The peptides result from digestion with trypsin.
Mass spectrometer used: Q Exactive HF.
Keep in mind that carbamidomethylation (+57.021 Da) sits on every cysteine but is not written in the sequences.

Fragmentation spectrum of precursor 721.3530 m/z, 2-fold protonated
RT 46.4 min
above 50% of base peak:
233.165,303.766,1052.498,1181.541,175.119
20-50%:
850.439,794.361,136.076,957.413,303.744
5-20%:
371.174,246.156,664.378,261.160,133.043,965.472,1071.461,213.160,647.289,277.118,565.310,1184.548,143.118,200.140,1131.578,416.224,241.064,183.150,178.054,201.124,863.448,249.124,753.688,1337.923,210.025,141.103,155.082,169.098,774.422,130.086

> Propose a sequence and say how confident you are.
IFESDGEVAGYVR (confident)

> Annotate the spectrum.
175.119 [y1] | 565.310 [y5] | 664.378 [y6] | 850.439 [y8] | 965.472 [y9] | 1052.498 [y10] | 1181.541 [y11] | 261.160 [b2] | 233.165 [a2] | 249.124 [int FE-CO] | 277.118 [int FE] | 136.076 [imm(Y)]

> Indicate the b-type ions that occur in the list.
b2.